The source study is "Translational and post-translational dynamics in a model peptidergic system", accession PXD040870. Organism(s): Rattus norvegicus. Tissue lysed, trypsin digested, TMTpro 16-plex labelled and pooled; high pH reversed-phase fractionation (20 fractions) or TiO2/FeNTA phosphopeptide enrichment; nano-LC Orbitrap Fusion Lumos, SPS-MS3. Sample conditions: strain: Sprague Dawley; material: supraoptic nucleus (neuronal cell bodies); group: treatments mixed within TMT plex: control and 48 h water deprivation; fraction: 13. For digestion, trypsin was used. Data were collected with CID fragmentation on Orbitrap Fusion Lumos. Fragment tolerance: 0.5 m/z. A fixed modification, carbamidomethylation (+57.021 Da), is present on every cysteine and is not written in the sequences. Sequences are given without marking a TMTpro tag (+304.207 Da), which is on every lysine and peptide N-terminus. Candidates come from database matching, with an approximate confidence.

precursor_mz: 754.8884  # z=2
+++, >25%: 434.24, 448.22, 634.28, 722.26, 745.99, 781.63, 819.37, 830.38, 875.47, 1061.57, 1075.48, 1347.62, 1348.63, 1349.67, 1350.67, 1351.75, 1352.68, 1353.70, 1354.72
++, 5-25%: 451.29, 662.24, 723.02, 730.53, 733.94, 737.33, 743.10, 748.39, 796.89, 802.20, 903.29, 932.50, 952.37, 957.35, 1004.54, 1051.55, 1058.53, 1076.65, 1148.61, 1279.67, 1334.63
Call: EAENAIESWR
Assignment confidence: secure, 99%
Mods: only the fixed ones
Precursor error: +2.0 ppm
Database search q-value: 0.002
Protein match: F-actin-capping protein subunit alpha-2 (Capza2, Q3T1K5)
Position in protein: 112-121
Protein's organism: Rattus norvegicus
Peptide ends: one end was not made by the enzyme
Order not shown by the fragments: none
Peak labels: {"b1": 434.24, "y3": 448.22, "b3": 634.28, "prec-H2O++": 745.99, "b4": 748.39, "b5": 819.37, "y7": 875.47, "b6": 932.50, "y8": 1004.54, "y9-NH3": 1058.53, "b7": 1061.57, "y9": 1075.48, "y9 M+1": 1076.65, "b8": 1148.61, "b9": 1334.63}